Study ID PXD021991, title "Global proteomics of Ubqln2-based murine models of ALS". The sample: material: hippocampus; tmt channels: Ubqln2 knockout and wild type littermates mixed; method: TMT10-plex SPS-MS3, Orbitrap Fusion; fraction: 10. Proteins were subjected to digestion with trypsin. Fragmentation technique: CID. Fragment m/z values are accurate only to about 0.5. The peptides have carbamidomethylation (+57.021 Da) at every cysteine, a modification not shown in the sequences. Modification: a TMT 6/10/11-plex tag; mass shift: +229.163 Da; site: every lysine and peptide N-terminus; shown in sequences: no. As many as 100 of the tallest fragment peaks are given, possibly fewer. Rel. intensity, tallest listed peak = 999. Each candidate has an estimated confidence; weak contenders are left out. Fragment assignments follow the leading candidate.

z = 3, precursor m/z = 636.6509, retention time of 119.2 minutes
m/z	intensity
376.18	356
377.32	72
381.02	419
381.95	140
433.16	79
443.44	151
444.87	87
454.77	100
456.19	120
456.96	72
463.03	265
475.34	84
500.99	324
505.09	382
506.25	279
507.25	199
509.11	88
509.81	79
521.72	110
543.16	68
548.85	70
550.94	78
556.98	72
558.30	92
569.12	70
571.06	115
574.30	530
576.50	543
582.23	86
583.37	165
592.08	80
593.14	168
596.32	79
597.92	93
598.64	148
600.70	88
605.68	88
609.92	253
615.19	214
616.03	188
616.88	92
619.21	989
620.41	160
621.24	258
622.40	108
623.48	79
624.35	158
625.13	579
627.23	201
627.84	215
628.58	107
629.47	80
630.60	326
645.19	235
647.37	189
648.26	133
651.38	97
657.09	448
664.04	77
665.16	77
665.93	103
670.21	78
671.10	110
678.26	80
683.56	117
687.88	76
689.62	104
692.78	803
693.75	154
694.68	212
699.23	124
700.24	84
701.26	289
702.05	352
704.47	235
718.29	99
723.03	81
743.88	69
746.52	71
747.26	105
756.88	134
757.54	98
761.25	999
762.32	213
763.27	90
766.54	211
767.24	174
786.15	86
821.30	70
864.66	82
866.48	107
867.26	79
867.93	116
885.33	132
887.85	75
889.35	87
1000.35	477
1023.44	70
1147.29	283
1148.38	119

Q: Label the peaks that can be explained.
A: 381.02: y7(2+), 454.77: y8(2+), 456.19: b2, 500.99: b7(2+), 543.16: a3, 574.30: b8(2+), 576.50: y10(2+), 593.14: y5, 596.32: y11-H2O(2+), 630.60: precursor-H2O(3+), 664.04: y6, 692.78: b11-H2O(2+), 699.23: b4, 702.05: b11(2+), 761.25: y7, 762.32: y7 iso1, 766.54: b12(2+), 885.33: b6, 1000.35: b7, 1023.44: y9

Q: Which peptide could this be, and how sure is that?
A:
1. ILDQGEDFPASEMAR: high

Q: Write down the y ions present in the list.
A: y5, y6, y7, y8, y9 and y10.

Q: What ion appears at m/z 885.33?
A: The m/z 885.33 peak is b6, meaning the first 6 residues (ILDQGE), charge 1+.

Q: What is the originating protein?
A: Endoplasmic reticulum resident protein 29 (Erp29, P57759, Mus musculus), residues 211 to 225.